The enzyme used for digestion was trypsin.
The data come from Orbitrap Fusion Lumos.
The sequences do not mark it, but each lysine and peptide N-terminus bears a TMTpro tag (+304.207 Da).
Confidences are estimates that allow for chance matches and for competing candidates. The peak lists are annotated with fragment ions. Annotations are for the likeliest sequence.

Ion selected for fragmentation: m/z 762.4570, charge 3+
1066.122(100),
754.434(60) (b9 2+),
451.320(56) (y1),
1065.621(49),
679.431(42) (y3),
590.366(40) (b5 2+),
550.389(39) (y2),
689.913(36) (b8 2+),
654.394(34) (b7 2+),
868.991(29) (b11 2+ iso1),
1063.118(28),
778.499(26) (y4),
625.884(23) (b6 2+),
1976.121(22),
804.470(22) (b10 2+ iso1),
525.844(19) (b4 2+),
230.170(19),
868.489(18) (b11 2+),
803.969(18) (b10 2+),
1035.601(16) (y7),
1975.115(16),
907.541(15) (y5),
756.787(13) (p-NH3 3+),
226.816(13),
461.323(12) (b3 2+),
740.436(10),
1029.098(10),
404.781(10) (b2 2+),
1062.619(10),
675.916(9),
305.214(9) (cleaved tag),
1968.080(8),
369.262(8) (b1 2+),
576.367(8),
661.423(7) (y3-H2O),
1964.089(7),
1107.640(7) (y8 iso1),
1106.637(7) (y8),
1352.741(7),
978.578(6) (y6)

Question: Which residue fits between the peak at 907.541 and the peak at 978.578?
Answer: A difference of 71.037 is observed; it matches alanine (A), residue mass 71.037.

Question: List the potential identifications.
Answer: {"KALEEAGAEVEVK": "99%"}

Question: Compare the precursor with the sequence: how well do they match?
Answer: With a calculated m/z of 762.4559, the error comes to +1.4 ppm.

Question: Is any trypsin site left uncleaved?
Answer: The number of missed sites is 1: after K1.